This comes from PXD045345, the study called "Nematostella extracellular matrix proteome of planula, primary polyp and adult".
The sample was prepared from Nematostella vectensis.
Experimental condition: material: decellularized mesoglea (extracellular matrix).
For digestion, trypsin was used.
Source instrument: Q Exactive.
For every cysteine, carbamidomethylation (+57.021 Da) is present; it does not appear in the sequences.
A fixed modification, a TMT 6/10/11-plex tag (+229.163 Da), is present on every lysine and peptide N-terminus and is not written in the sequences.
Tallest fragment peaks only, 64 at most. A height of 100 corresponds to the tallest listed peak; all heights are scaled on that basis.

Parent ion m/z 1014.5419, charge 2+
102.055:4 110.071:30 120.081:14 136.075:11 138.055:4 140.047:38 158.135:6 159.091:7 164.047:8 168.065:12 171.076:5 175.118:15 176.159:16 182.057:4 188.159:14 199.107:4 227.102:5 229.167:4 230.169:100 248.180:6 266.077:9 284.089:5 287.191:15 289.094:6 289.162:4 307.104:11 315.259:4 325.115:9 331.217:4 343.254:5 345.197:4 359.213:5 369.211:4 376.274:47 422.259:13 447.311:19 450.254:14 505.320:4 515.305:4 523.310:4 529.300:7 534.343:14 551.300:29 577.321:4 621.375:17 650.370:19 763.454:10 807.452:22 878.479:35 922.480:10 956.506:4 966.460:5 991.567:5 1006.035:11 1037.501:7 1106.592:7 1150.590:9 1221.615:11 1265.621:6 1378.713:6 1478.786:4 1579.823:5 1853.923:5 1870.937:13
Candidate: GYTVLDIDDWSSAK 0.99
Modifications: only the fixed ones | Monoisotopic mass: 2027.0617 Da | Taxon: Nematostella vectensis | Neutral mass: 2027.069 Da | Order not shown by the fragments: none
Interpreted peaks:
102.055 4 ?
110.071 30 ?
120.081 14 ?
136.075 11 imm(Y)
138.055 4 ?
140.047 38 ?
158.135 6 ?
159.091 7 imm(W)
164.047 8 ?
168.065 12 ?
171.076 5 ?
175.118 15 ?
176.159 16 ?
182.057 4 ?
188.159 14 ?
199.107 4 ?
227.102 5 ?
229.167 4 ?
230.169 100 intact tag
248.180 6 ?
266.077 9 ?
284.089 5 ?
287.191 15 b1
289.094 6 ?
289.162 4 ?
307.104 11 ?
315.259 4 ?
325.115 9 ?
331.217 4 ?
343.254 5 ?
345.197 4 ?
359.213 5 ?
369.211 4 ?
376.274 47 y1
422.259 13 a2
447.311 19 y2
450.254 14 b2
505.320 4 ?
515.305 4 ?
523.310 4 a3
529.300 7 ?
534.343 14 y3
551.300 29 b3
577.321 4 ?
621.375 17 y4
650.370 19 b4
763.454 10 b5
807.452 22 y5
878.479 35 b6
922.480 10 y6
956.506 4 ?
966.460 5 ?
991.567 5 b7
1006.035 11 ?
1037.501 7 y7
1106.592 7 b8
1150.590 9 y8
1221.615 11 b9
1265.621 6 y9
1378.713 6 y10
1478.786 4 ?
1579.823 5 ?
1853.923 5 ?
1870.937 13 ?